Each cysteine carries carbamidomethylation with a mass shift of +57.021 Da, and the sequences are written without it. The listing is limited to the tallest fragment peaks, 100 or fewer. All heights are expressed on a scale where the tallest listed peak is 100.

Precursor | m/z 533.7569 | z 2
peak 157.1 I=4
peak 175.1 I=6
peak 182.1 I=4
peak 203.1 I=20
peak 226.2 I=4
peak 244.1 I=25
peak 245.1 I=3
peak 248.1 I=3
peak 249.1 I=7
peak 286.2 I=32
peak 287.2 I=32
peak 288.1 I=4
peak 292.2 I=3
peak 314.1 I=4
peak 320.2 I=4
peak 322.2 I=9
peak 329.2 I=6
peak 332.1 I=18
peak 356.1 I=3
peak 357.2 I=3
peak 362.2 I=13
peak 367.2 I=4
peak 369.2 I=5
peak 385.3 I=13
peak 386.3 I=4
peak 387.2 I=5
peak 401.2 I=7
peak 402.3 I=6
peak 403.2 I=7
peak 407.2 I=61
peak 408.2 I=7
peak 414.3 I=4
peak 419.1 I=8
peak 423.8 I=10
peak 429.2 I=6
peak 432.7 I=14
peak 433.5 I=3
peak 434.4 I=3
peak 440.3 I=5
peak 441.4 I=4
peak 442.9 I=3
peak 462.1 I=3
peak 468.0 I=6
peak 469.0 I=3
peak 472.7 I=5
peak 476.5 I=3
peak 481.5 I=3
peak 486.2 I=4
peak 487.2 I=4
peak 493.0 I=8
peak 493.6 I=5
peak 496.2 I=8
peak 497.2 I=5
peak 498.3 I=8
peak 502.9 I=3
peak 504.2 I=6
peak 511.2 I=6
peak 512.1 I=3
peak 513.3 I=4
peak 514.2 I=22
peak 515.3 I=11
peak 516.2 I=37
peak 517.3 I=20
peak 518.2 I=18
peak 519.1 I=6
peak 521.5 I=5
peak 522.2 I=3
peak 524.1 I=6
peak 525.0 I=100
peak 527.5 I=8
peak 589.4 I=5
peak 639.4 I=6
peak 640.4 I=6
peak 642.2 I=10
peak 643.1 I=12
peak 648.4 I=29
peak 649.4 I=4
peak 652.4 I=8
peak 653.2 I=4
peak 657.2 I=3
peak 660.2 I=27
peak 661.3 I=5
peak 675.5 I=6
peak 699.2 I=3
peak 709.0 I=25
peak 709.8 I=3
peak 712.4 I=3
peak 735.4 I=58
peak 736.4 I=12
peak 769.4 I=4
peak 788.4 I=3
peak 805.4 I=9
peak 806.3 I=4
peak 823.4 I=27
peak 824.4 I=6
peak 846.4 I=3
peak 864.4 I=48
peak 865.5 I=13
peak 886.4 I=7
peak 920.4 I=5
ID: SDESLQYPK [very strong]
Calculated monoisotopic mass: 1065.4979 Da | Precursor error: +1.3 ppm | Intensity explained: 53% | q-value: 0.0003 | Protein: Dipeptidyl peptidase 4 (DPP4, P27487) | Protein positions: 242-250 | Species: Homo sapiens | Residues whose order the peaks leave open: S1-D2, L5-Q6
Identified fragments:
175.1 → a2
203.1 → b2
226.2 → y2-18
244.1 → y2
314.1 → b3-18
332.1 → b3
401.2 → b4-18
407.2 → y3
408.2 → y3+i
419.1 → b4
423.8 → y7-18(2+)
432.7 → y7(2+)
514.2 → b5-18
525.0 → prec-18(2+)
642.2 → b6-18
648.4 → y5
649.4 → y5+i
660.2 → b6
661.3 → b6+i
735.4 → y6
736.4 → y6+i
805.4 → b7-18
823.4 → b7
824.4 → b7+i
846.4 → y7-18
864.4 → y7
865.5 → y7+i
920.4 → b8

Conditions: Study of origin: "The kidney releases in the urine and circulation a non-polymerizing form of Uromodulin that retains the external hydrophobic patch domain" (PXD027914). Species sampled: Homo sapiens. The protein sample was treated with chymotrypsin for digestion. The method of fragmentation was CID. Fragment m/z values are accurate only to about 0.5.